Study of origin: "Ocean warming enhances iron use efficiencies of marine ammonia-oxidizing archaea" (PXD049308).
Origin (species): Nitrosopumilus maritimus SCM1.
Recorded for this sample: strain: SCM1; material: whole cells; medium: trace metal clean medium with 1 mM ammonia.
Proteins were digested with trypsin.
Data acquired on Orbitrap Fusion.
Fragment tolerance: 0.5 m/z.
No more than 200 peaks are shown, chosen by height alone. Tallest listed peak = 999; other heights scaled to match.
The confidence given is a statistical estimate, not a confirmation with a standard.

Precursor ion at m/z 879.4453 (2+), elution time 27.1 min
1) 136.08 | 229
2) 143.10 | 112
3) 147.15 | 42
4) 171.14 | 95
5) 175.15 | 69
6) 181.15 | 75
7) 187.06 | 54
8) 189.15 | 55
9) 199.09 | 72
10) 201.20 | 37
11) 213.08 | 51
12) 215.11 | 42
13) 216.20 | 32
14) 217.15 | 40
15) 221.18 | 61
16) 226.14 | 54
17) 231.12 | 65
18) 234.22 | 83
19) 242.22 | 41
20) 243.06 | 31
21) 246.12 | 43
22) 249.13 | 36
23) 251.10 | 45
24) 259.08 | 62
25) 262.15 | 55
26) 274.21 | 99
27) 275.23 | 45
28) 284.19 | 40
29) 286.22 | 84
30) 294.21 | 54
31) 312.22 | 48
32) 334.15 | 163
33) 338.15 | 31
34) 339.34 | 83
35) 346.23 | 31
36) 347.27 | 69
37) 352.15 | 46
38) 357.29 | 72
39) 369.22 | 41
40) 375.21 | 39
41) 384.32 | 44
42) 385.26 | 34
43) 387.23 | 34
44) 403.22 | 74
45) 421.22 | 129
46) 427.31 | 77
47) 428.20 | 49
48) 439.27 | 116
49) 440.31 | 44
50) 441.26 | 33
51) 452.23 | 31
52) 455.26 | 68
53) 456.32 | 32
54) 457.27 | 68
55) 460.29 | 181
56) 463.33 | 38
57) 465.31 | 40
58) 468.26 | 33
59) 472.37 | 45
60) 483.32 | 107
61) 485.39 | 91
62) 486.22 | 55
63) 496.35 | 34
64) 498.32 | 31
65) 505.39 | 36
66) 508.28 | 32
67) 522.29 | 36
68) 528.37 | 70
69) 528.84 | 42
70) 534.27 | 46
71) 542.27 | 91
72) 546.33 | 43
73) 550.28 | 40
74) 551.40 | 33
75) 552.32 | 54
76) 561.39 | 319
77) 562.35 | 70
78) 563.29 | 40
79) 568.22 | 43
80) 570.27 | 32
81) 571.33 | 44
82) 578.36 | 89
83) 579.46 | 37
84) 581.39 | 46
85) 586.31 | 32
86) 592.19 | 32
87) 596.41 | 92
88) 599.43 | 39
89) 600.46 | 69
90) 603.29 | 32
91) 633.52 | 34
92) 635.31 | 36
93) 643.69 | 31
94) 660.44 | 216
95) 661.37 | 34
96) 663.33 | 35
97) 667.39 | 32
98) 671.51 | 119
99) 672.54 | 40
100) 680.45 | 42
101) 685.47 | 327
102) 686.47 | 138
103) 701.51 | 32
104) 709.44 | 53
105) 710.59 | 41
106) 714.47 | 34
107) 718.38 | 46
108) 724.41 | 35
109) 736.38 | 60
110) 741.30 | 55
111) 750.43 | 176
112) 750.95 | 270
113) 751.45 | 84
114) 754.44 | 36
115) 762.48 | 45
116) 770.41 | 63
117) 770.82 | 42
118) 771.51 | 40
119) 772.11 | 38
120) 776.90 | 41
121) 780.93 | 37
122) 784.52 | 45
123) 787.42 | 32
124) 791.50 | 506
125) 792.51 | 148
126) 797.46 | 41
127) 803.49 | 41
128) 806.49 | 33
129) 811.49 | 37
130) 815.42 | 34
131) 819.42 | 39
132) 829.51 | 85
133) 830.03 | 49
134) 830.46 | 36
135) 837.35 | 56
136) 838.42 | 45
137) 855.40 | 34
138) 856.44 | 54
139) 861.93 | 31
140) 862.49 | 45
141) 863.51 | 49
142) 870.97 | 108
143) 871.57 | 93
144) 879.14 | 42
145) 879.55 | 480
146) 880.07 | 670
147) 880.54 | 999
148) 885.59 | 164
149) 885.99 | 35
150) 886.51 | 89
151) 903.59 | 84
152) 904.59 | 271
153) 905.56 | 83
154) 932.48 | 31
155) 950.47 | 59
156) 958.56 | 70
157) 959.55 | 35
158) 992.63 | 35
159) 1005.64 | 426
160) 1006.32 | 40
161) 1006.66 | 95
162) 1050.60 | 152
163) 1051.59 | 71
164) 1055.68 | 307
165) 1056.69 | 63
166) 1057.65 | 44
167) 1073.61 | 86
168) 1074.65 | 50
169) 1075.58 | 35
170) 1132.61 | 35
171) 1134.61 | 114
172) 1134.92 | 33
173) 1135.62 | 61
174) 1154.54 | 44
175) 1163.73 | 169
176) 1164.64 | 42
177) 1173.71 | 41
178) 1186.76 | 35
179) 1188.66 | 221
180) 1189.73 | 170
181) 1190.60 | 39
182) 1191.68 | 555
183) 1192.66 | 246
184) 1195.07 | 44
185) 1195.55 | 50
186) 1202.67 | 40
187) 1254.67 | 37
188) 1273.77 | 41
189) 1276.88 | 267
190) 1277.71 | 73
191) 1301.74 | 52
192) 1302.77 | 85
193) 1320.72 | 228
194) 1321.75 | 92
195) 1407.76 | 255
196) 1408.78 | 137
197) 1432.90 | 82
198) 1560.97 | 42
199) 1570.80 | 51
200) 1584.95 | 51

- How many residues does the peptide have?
  16 residues long.

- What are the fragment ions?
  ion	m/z
y1	147.15
y2-NH3	217.15
a2	231.12
y2	234.22
b2	259.08
b3-H2O	338.15
y3	347.27
b4-H2O	439.27
b4-H2O M+1	440.31
b4	457.27
y4	460.29
a5	542.27
b5-H2O	552.32
b5	570.27
y6 or b6	685.47
y14++	750.43
y7	784.52
y8	871.57
y9	958.56
y9 M+1	959.55
b10-H2O or y10-H2O	1055.68
y10 or b10	1073.61
y11	1188.66
y11 M+1	1189.73
y12	1301.74

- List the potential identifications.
  EEPTIDDSSVPQIISK (99%)

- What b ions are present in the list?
  b2, b4 and b5.

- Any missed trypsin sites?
  No missed sites.

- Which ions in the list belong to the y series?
  y1, y2, y3, y4, y7, y8, y9, y11, y12 and y14.

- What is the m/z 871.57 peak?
  At m/z 871.57 the ion is y8, which denotes the last 8 residues (SVPQIISK), charge 1+.